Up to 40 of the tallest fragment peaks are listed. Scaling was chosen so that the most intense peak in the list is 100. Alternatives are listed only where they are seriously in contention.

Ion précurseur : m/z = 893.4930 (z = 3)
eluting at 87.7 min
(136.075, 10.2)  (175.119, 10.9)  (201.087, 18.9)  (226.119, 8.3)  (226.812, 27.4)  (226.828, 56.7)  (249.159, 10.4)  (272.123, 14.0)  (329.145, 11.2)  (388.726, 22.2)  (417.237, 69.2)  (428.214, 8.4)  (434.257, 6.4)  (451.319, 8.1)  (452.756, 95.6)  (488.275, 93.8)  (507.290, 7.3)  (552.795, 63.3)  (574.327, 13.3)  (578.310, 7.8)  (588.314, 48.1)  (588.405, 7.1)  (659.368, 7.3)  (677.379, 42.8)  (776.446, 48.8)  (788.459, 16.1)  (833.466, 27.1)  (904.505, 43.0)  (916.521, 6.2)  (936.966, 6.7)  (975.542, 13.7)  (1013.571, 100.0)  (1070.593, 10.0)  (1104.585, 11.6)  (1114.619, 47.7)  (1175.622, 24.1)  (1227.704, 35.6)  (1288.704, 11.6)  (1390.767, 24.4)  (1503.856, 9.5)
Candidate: (+304.21)-EGSVVGAAEALYLTPQTITGQIR
Confidence in the match: very strong
Competing matches: none in contention
Formula: C112[13C]7H197N29[15N]2O38 | Mass error: -1.5 ppm | Matched intensity: 53% | Cleavages seen: 17 of 22 | Residues whose order the peaks leave open: G2-S3, T17-I18, T19-I22
Interpreted peaks: 1013.57 [y9]; 776.45 [b5]; 1114.62 [y10]; 904.51 [b7]; 677.38 [b4]; 1227.70 [y11]; 833.47 [b6]; 1390.77 [y12]; 1175.62 [b10]; 201.09 [internal AE]; 788.46 [y7]; 272.12 [internal AAE]; 975.54 [b8]; 574.33 [y5]; 1104.59 [b9]; 1288.70 [b11]; 329.15 [internal GAAE]; 175.12 [y1]; 136.08 [Y immonium]; 1503.86 [y13]; 428.21 [internal TPQT]; 226.12 [internal PQ]; 578.31 [b3]; 659.37 [b4-H2O]; 507.29 [y9²⁺]; 434.26 [b1]; 916.52 [y8]

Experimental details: The proteins were cleaved with trypsin. Which instrument? Orbitrap Fusion Lumos.